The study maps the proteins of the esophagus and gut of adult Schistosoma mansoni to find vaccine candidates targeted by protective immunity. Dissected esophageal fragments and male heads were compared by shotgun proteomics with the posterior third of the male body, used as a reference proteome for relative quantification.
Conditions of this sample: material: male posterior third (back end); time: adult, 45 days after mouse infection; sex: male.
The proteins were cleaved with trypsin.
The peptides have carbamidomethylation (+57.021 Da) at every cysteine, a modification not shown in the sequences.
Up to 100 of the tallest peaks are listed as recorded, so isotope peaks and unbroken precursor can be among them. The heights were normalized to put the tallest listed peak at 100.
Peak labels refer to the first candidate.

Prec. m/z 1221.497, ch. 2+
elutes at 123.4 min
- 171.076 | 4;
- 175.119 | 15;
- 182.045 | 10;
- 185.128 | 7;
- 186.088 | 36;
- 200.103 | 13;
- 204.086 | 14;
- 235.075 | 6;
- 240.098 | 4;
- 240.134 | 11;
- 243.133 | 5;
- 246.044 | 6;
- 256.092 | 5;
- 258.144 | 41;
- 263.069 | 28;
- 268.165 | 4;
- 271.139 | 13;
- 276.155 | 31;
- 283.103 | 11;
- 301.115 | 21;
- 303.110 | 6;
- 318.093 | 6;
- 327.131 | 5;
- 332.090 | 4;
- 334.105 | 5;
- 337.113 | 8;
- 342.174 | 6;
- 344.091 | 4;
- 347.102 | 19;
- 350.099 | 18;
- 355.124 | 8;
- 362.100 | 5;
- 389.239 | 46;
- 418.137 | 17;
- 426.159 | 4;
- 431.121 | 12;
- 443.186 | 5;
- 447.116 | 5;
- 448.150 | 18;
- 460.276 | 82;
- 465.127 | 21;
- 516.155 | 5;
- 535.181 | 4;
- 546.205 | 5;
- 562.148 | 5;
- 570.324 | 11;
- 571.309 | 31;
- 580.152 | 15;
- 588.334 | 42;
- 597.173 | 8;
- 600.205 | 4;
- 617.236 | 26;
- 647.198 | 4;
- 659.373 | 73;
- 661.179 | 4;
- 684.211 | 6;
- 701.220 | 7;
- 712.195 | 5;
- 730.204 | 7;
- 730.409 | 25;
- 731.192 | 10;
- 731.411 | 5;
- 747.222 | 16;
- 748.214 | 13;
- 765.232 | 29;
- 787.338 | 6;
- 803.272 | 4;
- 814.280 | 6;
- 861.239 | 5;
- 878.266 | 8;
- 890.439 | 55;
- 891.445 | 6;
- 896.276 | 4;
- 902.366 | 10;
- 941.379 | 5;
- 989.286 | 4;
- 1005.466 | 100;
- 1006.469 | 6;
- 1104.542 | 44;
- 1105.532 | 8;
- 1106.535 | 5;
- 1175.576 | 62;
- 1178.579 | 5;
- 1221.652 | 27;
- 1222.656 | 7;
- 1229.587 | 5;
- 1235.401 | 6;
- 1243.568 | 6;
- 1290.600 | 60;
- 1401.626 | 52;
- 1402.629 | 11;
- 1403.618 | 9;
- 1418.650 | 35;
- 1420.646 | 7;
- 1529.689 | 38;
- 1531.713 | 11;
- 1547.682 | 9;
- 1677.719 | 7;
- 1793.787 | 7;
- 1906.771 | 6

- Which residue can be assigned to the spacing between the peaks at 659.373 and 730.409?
  With a residue mass of 71.037, alanine (A) matches the gap of 71.036.

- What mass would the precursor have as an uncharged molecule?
  The m/z less the proton mass (1.00728), all multiplied by 2, is 2440.979 Da.

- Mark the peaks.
  - y9+, 1005.466
- y4+, 460.276
- y6+, 659.373
- y11+, 1175.576
- y12+, 1290.600
- y8+, 890.439
- y13-NH3+, 1401.626
- y3+, 389.239
- y10+, 1104.542
- y5+, 588.334
- y2-H2O+, 258.144
- y14-NH3+, 1529.689
- b2+, 186.088
- y13+, 1418.650
- y2+, 276.155
- y5-NH3+, 571.309
- b7+, 765.232
- internal-DM[Oxidation], 263.069
- y7+, 730.409
- internal-DM[Oxidation]SD, 465.127
- b3+, 301.115
- internal-DCA, 347.102
- internal-DM[Oxidation]S, 350.099
- b4+, 448.150
- internal-DCAA, 418.137
- b7-H2O+, 747.222
- internal-AAQ, 271.139
- internal-AQ, 200.103
- b7-NH3+, 748.214
- b4-NH3+, 431.121
- y5-H2O+, 570.324
- b3-H2O+, 283.103
- y13-NH3+ isotope, 1402.629
- b8-H2O+, 878.266
- internal-AL, 185.128
- internal-CAA, 303.110
- internal-M[Oxidation]S, 235.075
- internal-SDD, 318.093
- internal-AAQA, 342.174
- y8+ isotope, 891.445
- y9+ isotope, 1006.469
- internal-DDM, 362.100
- y7+ isotope, 731.411
- internal-ADM[Oxidation], 334.105
- internal-QQDA, 443.186
- internal-LE, 243.133
- b8+, 896.276
- internal-DM[Oxidation]S-H2O, 332.090
- b5+, 535.181

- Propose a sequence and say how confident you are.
  NADM[Oxidation]SDDMQQDAVDCAAQALEK, 0.99

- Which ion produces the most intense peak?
  You are looking at y9+ at m/z 1005.466, which corresponds to the last 9 residues (DCAAQALEK), charge 1+.

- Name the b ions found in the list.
  b2, b3, b4, b5, b7 and b8.

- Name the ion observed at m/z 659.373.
  m/z 659.373 is y6+: the last 6 residues (AQALEK), charge 1+.

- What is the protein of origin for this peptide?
  Dynein light chain (c8319_g1_i1, A0A146MG81), residues 11 to 32; number of other genes with the same peptide: 3.